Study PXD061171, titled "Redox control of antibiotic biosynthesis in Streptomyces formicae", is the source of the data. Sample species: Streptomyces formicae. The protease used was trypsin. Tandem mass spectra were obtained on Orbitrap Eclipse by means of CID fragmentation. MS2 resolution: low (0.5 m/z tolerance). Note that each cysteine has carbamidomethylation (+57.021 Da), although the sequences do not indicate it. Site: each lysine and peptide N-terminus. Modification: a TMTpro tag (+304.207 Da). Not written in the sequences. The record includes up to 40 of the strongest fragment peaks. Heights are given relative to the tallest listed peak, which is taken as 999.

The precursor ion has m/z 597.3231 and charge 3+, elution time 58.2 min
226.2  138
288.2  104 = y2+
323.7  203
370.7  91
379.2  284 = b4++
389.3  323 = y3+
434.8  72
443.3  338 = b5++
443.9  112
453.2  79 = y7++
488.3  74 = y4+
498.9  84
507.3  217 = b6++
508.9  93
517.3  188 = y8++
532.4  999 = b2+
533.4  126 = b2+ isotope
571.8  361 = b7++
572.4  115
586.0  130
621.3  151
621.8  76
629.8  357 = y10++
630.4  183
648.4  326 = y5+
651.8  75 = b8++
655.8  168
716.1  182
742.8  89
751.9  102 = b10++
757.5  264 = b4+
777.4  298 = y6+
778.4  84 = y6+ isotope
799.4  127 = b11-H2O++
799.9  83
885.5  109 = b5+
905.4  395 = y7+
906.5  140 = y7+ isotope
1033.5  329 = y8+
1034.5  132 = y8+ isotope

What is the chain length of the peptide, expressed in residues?
12 amino acid residues.

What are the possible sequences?
  LNPQQQECVTLR (confidence 99%)

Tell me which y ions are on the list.
y2, y3, y4, y5, y6, y7, y8 and y10.

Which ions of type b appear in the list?
b2, b4, b5, b6, b7, b8 and b10.